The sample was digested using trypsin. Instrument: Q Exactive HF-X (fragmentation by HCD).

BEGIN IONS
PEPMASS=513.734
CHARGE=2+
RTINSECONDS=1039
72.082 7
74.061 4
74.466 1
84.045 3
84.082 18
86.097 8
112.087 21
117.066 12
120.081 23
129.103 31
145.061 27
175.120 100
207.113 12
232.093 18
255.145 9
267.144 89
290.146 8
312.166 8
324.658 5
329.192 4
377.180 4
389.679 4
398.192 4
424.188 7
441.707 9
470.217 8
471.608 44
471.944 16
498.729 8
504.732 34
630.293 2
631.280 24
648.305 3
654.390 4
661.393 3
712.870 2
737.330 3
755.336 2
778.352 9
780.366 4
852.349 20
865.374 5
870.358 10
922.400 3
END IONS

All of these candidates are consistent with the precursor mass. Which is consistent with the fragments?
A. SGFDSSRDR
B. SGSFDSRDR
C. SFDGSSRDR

Result: B, SGSFDSRDR. The b and y ion matches total 8 for A, 12 for B and 6 for C.

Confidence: 99%
Interpreted peaks: y1 at 175.120 | y2 at 290.146 | y4(2+) at 267.144 | y5 at 648.305 | y5(2+) at 324.658 | y6(2+) at 398.192 | y7(2+) at 441.707 | y8(2+) at 470.217 | b2 at 145.061 | b3 at 232.093 | b7 at 737.330 | b8 at 852.349 | y5-H2O at 630.293 | y5-NH3 at 631.280 | y6-NH3 at 778.352 | y6-NH3(2+) at 389.679 | y7-NH3 at 865.374 | y8-NH3 at 922.400 | a2 at 117.066 | precursor-H2O(2+) at 504.732 | R-NH3 immonium at 112.087 | F immonium at 120.081